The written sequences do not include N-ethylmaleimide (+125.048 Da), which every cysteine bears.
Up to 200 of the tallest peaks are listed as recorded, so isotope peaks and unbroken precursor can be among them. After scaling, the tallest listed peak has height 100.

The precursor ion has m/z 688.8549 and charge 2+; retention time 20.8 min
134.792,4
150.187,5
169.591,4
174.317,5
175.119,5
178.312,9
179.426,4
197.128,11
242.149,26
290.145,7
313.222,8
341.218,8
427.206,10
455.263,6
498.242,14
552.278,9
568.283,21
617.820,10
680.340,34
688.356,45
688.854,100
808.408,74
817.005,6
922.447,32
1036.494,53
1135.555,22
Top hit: AAVVNNPNVAHDR
Probability correct: 0.99
Modified residues: none | Molecular formula: C57H93N21O19 | Monoisotopic mass: 1375.6957 Da | Precursor error: -0.3 ppm | Share of listed intensity explained: 83%
Fragment ions:
m/z 175.119: y1
m/z 290.145: y2
m/z 427.206: y3
m/z 498.242: y4
m/z 808.408: y7
m/z 922.447: y8
m/z 1036.494: y9
m/z 1135.555: y10
m/z 568.283: y10^2
m/z 617.820: y11^2
m/z 242.149: b3
m/z 341.218: b4
m/z 455.263: b5
m/z 552.278: b6-17
m/z 313.222: a4
m/z 680.340: prec-17^2
m/z 688.854: prec^2

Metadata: Organisms in this study: Yarrowia lipolytica and Rhodotorula toruloides. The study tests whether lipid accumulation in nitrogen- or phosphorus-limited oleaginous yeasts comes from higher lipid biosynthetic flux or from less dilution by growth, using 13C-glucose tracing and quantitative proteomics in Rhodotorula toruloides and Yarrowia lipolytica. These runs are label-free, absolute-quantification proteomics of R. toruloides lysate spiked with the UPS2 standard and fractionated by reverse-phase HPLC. Conditions of this sample: strain: IFO0880; material: cells; method: label-free data-dependent acquisition, Orbitrap Fusion Lumos. Proteins were digested with trypsin. Fragmentation: HCD.